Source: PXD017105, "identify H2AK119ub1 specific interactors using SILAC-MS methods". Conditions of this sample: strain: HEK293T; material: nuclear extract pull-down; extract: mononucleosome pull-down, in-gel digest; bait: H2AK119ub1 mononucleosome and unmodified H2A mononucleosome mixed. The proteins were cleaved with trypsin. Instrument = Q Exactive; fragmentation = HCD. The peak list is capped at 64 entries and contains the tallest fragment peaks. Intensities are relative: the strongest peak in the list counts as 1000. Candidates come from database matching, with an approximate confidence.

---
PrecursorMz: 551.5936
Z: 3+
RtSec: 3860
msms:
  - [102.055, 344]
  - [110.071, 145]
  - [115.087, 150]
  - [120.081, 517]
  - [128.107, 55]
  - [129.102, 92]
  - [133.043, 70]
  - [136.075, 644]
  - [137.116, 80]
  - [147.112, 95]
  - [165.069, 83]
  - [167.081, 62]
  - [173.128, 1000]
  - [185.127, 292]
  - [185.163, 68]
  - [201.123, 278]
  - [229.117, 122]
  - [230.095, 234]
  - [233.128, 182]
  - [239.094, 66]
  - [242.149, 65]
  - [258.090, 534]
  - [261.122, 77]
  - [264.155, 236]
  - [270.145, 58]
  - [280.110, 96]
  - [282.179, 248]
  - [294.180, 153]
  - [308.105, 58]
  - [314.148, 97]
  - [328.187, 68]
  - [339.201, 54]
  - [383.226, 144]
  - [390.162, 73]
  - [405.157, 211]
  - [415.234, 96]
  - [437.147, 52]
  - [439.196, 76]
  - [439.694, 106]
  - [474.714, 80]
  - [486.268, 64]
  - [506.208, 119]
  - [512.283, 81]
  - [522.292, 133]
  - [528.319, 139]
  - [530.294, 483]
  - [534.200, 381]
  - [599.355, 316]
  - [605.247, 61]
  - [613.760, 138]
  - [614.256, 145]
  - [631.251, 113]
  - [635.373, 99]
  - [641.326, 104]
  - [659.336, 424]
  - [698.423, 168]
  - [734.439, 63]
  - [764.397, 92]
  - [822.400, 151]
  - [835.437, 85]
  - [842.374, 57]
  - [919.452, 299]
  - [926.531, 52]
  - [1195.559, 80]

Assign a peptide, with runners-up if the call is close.
SLPC(+57.02)FEPYEFTPR(+10.01) (firm, 99%)

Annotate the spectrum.
102.055 imm. E, 120.081 imm. F, 133.043 imm. C(cam), 136.075 imm. Y, 173.128 a2, 185.127 y1, 201.123 b2, 230.095 int(PC(+57.02)-CO), 233.128 int(PY-CO), 258.090 int(PC(+57.02)), 261.122 int(PY), 280.110 int(C(+57.02)F-CO), 282.179 y2, 308.105 int(C(+57.02)F), 383.226 y3, 390.162 int(EPY), 405.157 int(PC(+57.02)F), 437.147 int(C(+57.02)FE), 512.283 y4-H2O, 530.294 y4, 534.200 int(PC(+57.02)FE), 631.251 int(PC(+57.02)FEP), 641.326 y5-H2O, 659.336 y5, 822.400 y6, 919.452 y7, 1195.559 y9

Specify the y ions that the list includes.
y1, y2, y3, y4, y5, y6, y7 and y9.